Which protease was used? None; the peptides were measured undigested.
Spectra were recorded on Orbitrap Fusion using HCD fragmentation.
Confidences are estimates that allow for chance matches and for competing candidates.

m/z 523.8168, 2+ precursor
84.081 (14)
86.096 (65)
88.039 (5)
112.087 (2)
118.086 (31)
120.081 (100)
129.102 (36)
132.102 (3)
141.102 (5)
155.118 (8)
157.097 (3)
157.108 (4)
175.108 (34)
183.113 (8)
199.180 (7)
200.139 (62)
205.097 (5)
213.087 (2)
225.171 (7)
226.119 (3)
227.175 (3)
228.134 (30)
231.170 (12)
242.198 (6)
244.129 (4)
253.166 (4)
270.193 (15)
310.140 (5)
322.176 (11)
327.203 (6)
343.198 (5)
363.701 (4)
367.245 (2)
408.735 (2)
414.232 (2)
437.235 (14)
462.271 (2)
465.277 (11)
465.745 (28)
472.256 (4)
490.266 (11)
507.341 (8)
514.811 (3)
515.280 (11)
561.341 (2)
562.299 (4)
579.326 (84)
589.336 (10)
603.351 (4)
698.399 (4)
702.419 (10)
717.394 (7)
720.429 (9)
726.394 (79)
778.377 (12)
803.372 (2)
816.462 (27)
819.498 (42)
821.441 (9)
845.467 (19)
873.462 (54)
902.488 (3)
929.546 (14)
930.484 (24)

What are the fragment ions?
immonium K-NH3 84.08
immonium L/I 86.10
immonium D 88.04
y1 118.09
immonium F 120.08
a2 200.14
b2 228.13
y2 231.17
internal-DK 244.13
b3 327.20
internal-VDK 343.20
b7 2+ 408.74
b8 2+ 465.28
internal-VDKF 490.27
p-H2O 2+ 514.81
y6-H2O 702.42
b6 717.39
y6 720.43
b7 816.46
y7 819.50
b8 929.55

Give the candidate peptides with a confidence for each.
1. NIVDKFVIV [99%]
Likely interfering peptide: RLPPDFFGV (2+, m/z 524.28): y2 175.11, b2 270.19, y3 322.18, b3 367.25, b5 579.33, b6 726.39, y7 778.38, b7 873.46, b8 930.48